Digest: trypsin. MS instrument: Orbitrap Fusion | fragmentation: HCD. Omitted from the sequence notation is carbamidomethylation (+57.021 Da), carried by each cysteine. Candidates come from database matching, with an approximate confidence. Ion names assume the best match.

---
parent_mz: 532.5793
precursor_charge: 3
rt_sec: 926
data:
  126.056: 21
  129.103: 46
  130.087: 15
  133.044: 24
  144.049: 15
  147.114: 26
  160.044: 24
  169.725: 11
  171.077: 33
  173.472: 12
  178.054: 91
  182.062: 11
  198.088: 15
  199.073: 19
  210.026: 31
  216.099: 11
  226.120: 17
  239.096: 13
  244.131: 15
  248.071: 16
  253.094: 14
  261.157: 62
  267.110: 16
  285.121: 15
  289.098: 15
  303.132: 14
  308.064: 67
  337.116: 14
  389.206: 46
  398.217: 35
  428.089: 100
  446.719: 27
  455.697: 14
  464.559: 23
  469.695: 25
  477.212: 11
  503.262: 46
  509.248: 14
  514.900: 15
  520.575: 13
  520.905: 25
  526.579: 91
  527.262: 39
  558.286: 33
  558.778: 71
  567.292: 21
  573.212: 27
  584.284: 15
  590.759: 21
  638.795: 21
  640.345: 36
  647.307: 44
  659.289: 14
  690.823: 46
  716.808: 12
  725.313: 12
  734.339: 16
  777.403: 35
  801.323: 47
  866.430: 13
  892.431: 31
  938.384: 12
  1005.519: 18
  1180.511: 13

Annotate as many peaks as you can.
129.103 -> y1-H2O | 130.087 -> y1-NH3 | 133.044 -> imm(C(cam)) | 147.114 -> y1 | 198.088 -> b2-H2O | 199.073 -> b2-NH3 | 216.099 -> b2 | 244.131 -> y2-NH3 | 248.071 -> internal-SC | 253.094 -> internal-DH | 261.157 -> y2 | 267.110 -> internal-EH | 285.121 -> b3-H2O | 289.098 -> internal-CQ | 303.132 -> b3 | 389.206 -> y6 2+ | 398.217 -> y3 | 446.719 -> y7 2+ | 469.695 -> b8-H2O 2+ | 503.262 -> y8 2+ | 509.248 -> y4-H2O | 526.579 -> precursor-H2O 3+ | 527.262 -> y4 | 558.286 -> y9-H2O 2+ | 558.778 -> y9-NH3 2+ | 567.292 -> y9 2+ | 573.212 -> b5-H2O | 590.759 -> b10-H2O 2+ | 638.795 -> y10-NH3 2+ | 640.345 -> y5 | 647.307 -> y10 2+ | 659.289 -> b11-H2O 2+ | 690.823 -> y11 2+ | 716.808 -> b12-NH3 2+ | 725.313 -> b12 2+ | 734.339 -> y12 2+ | 777.403 -> y6 | 801.323 -> b7-H2O | 892.431 -> y7 | 938.384 -> b8-H2O | 1005.519 -> y8 | 1180.511 -> b10-H2O

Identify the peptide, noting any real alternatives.
  QSSCQLDHIEHNK: 0.99

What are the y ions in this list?
y1, y2, y3, y4, y5, y6, y7, y8, y9, y10, y11 and y12.

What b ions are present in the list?
b2, b3 and b12.

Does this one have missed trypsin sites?
It has none.